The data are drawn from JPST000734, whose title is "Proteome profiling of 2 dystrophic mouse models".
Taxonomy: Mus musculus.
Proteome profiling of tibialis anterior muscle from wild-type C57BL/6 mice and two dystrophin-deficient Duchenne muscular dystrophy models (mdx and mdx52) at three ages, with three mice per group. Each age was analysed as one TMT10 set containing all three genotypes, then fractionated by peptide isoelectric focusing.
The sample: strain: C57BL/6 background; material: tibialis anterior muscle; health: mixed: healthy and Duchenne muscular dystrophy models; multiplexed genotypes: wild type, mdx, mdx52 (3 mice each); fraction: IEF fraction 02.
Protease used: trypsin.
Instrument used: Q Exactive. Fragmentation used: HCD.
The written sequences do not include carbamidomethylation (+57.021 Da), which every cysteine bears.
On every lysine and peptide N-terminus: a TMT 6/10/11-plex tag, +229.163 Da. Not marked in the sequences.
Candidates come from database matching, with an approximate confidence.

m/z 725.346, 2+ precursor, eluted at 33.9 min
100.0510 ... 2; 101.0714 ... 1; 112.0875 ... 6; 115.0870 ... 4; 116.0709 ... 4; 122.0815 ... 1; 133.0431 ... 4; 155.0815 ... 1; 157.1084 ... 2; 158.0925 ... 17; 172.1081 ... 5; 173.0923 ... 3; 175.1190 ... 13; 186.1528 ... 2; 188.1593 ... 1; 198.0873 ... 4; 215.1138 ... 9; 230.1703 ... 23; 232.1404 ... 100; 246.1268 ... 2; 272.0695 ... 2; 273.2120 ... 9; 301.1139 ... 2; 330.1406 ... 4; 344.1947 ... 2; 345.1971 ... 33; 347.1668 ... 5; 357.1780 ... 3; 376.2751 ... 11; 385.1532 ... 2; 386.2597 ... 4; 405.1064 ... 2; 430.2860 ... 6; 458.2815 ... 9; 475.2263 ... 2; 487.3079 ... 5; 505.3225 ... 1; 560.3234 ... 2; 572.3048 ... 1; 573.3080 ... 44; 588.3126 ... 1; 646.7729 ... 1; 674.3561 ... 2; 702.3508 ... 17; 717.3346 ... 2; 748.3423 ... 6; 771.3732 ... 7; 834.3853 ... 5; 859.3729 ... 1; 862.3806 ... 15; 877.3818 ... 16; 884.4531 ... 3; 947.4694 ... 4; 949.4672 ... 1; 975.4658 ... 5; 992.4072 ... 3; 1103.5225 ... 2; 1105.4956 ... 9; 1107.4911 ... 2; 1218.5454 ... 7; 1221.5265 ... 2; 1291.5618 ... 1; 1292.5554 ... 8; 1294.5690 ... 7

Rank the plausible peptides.
DIDECLQN[Deamidated]GR - 0.99

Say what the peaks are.
imm. Q 101.0714
imm. R-NH3 112.0875
imm. C(cam) 133.0431
y1-H2O 157.1084
y1-NH3 158.0925
y1 175.1190
y2-NH3 215.1138
cleaved tag 230.1703
y2 232.1404
internal QN[Deamidated]G 301.1139
y3-NH3 330.1406
b1 345.1971
y3 347.1668
internal LQN[Deamidated] 357.1780
internal DEC 405.1064
a2 430.2860
b2 458.2815
y4 475.2263
b3 573.3080
y5 588.3126
a4 674.3561
b4 702.3508
y6 748.3423
a5 834.3853
y7-H2O 859.3729
b5 862.3806
y7 877.3818
a6 947.4694
b6 975.4658
y8 992.4072
b7 1103.5225
y9 1105.4956
b8 1218.5454